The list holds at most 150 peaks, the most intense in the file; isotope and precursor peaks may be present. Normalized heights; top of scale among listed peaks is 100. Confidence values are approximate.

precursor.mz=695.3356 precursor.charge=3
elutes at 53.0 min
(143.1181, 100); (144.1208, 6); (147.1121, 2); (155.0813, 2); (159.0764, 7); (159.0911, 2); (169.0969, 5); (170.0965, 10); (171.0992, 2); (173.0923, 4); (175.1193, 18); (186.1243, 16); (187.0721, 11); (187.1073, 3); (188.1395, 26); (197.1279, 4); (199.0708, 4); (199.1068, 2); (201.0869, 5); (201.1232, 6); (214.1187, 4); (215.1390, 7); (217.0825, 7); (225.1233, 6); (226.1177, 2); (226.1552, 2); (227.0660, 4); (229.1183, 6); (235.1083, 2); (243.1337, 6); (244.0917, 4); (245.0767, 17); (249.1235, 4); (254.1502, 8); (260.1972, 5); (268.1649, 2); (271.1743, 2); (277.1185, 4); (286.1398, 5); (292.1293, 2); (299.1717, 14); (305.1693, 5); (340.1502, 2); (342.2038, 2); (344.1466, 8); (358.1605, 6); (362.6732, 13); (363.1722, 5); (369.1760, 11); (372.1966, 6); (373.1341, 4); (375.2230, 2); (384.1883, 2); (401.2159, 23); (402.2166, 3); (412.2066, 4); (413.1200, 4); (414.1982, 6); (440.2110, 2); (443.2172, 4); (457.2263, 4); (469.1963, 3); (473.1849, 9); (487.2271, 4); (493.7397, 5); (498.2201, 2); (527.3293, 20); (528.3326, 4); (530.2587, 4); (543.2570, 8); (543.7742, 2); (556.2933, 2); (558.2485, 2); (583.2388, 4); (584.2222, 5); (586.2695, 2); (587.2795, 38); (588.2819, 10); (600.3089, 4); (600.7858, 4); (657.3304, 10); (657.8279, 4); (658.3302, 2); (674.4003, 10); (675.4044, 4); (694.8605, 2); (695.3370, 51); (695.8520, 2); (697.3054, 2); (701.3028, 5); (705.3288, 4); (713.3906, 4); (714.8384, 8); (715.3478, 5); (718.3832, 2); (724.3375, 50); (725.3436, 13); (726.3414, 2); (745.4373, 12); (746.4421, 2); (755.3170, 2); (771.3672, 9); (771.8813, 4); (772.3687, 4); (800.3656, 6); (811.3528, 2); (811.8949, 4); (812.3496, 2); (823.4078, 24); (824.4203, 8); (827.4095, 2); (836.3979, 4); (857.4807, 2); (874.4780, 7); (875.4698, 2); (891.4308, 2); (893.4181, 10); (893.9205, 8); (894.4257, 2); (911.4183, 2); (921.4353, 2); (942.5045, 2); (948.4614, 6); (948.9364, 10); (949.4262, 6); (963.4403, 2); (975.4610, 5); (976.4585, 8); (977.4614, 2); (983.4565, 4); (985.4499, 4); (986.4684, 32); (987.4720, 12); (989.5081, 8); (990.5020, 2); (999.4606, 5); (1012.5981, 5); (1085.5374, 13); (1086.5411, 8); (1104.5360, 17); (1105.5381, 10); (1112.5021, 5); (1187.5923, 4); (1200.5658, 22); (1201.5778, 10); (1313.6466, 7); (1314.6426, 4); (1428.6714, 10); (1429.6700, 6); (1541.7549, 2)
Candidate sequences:
1) (+57.02)-IQDELDLDVYVHGEPER	favoured, 70%
2) other	outside chance, 30%
Precursor neutral mass: 2082.985 Da
Peak annotations: 175.1193 -> y_1, 401.2159 -> y_3, 530.2587 -> y_4, 587.2795 -> y_5, 724.3375 -> y_6, 362.6732 -> y_6(2+), 823.4078 -> y_7, 412.2066 -> y_7(2+), 986.4684 -> y_8, 493.7397 -> y_8(2+), 1085.5374 -> y_9, 1200.5658 -> y_10, 600.7858 -> y_10(2+), 1313.6466 -> y_11, 657.3304 -> y_11(2+), 1428.6714 -> y_12, 714.8384 -> y_12(2+), 1541.7549 -> y_13, 893.4181 -> y_15(2+), 299.1717 -> b_2, 414.1982 -> b_3, 999.4606 -> b_8, 384.1883 -> y_3-17, 948.9364 -> y_16-17(2+), 143.1181 -> a_1, 271.1743 -> a_2, 695.3370 -> prec(3+), 159.0764 -> internal GE-28, 187.0721 -> internal GE, 201.1232 -> internal LD-28, 215.1390 -> internal EL-28, 217.0825 -> internal DE-28, 225.1233 -> internal EL-18, 227.0660 -> internal DE-18, 229.1183 -> internal LD, 243.1337 -> internal EL, 244.0917 -> internal QD, 245.0767 -> internal DE, 340.1502 -> internal DEL-18, 342.2038 -> internal LDL, 344.1466 -> internal DLD, 358.1605 -> internal DEL, 373.1341 -> internal QDE, 443.2172 -> internal DLDV, 457.2263 -> internal LDLD, 473.1849 -> internal DELD, 144.1208 -> a_1 iso1, 363.1722 -> y_6(2+) iso1, 402.2166 -> y_3 iso1, 588.2819 -> y_5 iso1, 657.8279 -> y_11(2+) iso1, 658.3302 -> y_11(2+) iso2, 725.3436 -> y_6 iso1, 726.3414 -> y_6 iso2, 893.9205 -> y_15(2+) iso1, 894.4257 -> y_15(2+) iso2, 987.4720 -> y_8 iso1, 1086.5411 -> y_9 iso1, 1201.5778 -> y_10 iso1, 1314.6426 -> y_11 iso1, 1429.6700 -> y_12 iso1

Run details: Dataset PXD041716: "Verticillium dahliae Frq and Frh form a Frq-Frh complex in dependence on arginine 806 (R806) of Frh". Species: Verticillium dahliae JR2. Recorded for this sample: strain: JR2; material: mycelium; medium: simulated xylem medium (liquid); time: 2 days. Digestion was done with trypsin. The instrument was Q Exactive HF, and the fragmentation method was HCD.